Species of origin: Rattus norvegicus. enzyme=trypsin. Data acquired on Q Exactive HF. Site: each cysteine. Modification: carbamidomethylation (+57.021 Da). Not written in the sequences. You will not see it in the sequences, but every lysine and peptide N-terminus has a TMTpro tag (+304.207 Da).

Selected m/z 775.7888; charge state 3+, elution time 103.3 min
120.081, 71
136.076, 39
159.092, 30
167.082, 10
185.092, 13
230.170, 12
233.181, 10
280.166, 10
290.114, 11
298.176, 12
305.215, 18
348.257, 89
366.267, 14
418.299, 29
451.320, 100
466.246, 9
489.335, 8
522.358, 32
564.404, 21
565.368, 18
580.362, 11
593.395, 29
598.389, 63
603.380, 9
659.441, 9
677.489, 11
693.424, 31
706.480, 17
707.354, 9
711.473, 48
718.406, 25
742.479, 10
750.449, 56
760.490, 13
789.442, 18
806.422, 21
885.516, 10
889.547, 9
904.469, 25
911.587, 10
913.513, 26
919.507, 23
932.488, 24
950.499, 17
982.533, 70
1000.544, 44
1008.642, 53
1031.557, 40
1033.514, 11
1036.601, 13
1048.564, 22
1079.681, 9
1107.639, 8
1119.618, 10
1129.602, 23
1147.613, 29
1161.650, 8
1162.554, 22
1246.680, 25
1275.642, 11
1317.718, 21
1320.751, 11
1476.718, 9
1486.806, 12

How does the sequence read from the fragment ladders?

At charge 3+, a precursor m/z of 775.7888 gives a neutral mass of 2324.345 Da.

From a start of water plus a proton (19.018), the y ions read from the C-terminal end:
y1 451.320: +432.302 = K(+304.21)
y2 598.389: +147.069 = F
y3 711.473: +113.084 = L/I
y5 911.587: +200.114 = perhaps L/I + S, or T + V (order unknown)
y6 1008.642: +97.055 = P
y7 1079.681: +71.039 = A
The gap from the last y ion to the whole peptide (MH+) is 1245.67, which corresponds to an unread stretch

b series from the N-terminal end, starting value H+ (1.007):
b1 418.299: +417.292 = L/I with the terminal +304.21
b2 565.368: +147.069 = F
b3 693.424: +128.056 = Q
b4 750.449: +57.025 = G
b5 913.513: +163.064 = Y
b6 1000.544: +87.031 = S
b7 1147.613: +147.069 = F
b8 1246.680: +99.067 = V
b9 1317.718: +71.038 = A

Combined: LFQGYSFVAP(200.114 Da)LFK. These steps give only the mass of each gap. Read L as L or I.

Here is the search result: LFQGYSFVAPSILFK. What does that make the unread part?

200.114 Da is SI, whose residues add up to 200.116.
Calculated mass 2324.343 Da; observed 2324.345 Da.

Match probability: 99%
Fragment assignments:
120.081 Imm-F
136.076 Imm-Y
167.082 internal PS-H2O
185.092 internal PS
280.166 internal PSI-H2O
298.176 internal PSI
305.215 tag ion
418.299 b1
451.320 y1
565.368 b2
598.389 y2
693.424 b3
711.473 y3
750.449 b4
885.516 a5
911.587 y5
913.513 b5
982.533 b6-H2O
1000.544 b6
1008.642 y6
1079.681 y7
1119.618 a7
1129.602 b7-H2O
1147.613 b7
1246.680 b8
1317.718 b9